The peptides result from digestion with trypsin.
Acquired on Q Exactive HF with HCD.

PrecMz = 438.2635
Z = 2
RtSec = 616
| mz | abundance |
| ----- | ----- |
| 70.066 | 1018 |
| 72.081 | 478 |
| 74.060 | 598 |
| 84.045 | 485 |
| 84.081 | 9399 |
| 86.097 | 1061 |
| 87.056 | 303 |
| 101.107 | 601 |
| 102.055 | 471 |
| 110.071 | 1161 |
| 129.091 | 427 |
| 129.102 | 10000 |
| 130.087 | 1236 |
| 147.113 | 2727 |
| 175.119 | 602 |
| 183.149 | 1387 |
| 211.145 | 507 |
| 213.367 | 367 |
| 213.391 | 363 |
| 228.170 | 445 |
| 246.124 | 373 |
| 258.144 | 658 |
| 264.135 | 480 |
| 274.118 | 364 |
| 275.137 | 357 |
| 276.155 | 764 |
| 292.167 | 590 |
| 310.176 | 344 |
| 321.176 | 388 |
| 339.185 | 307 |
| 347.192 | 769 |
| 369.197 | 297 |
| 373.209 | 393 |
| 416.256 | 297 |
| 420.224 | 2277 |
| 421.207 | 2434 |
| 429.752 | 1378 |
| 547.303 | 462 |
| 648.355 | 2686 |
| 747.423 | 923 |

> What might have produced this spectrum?
KVTSLAEK
Probability correct: 0.99

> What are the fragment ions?
147.113 y(1)+, 276.155 y(2)+, 347.192 y(3)+, 547.303 y(5)+, 648.355 y(6)+, 747.423 y(7)+, 228.170 b(2)+, 129.102 y(1)-H2O+, 130.087 y(1)-NH3+, 258.144 y(2)-H2O+, 211.145 b(2)-NH3+, 101.107 a(1)+, 429.752 prec-NH3++, 373.209 int. TSLA, 72.081 imm(V), 74.060 imm(T), 84.045 imm(E-H2O), 84.081 imm(K-NH3), 86.097 imm(L/I), 102.055 imm(E)

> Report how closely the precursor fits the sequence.
m/z (calc) = 438.2635; error = +0.1 ppm.

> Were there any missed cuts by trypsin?
Cleavage was missed after K1, for a total of 1.